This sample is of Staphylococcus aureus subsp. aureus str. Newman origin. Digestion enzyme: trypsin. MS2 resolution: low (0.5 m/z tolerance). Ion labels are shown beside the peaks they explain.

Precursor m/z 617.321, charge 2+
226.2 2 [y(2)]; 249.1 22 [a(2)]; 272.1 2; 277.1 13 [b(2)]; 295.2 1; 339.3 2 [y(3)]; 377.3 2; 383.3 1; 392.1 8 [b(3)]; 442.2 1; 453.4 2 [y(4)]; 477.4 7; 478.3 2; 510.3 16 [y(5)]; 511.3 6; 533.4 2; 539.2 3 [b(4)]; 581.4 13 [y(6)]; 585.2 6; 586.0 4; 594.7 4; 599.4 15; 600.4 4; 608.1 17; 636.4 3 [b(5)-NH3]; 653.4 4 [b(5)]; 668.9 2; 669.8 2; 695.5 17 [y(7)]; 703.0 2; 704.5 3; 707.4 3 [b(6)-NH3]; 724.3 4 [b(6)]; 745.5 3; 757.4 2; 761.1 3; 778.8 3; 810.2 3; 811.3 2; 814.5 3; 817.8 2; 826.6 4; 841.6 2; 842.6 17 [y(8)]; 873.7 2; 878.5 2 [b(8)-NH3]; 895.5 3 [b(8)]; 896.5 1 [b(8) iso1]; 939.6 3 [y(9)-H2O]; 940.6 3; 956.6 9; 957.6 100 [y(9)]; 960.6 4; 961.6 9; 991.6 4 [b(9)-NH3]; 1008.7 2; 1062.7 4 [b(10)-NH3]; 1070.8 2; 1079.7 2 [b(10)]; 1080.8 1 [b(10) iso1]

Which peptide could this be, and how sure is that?
YIDFNAGNIAK[Label:13C(6)15N(2)]
Certainty: firm

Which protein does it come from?
Rqc2 homolog RqcH (rqcH, A0A0H3K7Q0), residues 182 to 192.